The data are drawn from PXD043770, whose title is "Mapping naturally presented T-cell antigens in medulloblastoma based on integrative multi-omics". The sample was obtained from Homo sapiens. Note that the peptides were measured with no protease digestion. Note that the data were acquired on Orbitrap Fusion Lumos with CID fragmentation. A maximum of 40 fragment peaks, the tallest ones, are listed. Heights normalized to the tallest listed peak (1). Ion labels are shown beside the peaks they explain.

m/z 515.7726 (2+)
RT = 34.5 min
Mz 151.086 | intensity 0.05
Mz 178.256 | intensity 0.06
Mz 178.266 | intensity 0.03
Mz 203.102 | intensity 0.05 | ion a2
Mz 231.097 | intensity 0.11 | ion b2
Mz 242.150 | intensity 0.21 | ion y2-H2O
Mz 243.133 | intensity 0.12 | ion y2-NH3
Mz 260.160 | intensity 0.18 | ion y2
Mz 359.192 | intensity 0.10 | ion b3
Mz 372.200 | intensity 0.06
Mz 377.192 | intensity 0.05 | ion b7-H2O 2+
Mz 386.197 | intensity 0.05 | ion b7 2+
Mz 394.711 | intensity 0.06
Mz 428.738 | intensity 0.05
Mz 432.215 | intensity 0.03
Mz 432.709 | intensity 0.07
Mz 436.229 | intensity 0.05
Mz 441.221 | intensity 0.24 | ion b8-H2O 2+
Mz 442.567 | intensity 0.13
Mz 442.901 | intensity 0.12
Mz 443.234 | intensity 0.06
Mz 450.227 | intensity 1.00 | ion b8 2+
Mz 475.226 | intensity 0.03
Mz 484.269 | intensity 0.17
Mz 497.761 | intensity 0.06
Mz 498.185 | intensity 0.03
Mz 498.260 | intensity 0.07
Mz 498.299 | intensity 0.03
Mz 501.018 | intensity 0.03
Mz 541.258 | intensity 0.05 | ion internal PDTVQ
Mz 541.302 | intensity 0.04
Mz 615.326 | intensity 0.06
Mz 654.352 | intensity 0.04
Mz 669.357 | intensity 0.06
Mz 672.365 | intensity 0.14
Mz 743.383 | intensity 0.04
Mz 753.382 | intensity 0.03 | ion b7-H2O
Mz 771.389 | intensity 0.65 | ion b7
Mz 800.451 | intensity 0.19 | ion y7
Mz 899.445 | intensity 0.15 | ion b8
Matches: {"TEKPDTVQL": 0.98}
Modifications: none
Elemental formula: C44H75N11O17
Theoretical neutral mass: 1029.5342 Da
Error: -3.5 ppm
Explained intensity: 67%
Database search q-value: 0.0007
Protein match: A-kinase anchor protein 12 (AKAP12, Q02952)
Location: 190-198
Observed mass: 1029.531 Da
Residues whose order the peaks leave open: T1-E2, P4-V7